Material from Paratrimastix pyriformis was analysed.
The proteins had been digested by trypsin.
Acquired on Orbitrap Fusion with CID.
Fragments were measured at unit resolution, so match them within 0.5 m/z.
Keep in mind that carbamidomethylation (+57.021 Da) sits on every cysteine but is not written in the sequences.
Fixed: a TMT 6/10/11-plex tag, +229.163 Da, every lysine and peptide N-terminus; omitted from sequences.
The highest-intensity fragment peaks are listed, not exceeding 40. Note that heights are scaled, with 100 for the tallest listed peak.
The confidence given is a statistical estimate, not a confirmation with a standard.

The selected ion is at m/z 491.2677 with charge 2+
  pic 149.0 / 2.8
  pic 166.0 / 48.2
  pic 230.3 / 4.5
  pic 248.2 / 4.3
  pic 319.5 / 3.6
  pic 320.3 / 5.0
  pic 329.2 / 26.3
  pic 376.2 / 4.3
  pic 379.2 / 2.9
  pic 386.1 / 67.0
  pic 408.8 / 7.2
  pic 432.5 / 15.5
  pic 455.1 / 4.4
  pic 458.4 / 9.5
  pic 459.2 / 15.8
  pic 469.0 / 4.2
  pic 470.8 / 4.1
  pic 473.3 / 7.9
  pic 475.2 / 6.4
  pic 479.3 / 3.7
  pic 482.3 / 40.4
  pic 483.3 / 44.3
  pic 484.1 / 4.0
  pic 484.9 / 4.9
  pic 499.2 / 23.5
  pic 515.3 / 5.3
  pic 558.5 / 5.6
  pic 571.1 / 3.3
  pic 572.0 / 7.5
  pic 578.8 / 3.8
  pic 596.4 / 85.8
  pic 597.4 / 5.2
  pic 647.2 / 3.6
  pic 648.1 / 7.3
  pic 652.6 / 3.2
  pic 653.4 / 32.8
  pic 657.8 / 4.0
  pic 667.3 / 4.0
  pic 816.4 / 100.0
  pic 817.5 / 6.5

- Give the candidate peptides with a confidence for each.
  {"GPVIGYM[Oxidation]": "almost certain, 99%"}

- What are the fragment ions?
  y1-NH3 (149.0) | y1 (166.0) | y2 (329.2) | y3 (386.1) | precursor-H2O^2 (482.3) | b3 (483.3) | y4 (499.2) | b4 (596.4) | b4 isotope (597.4) | b5 (653.4) | b6 (816.4) | b6 isotope (817.5)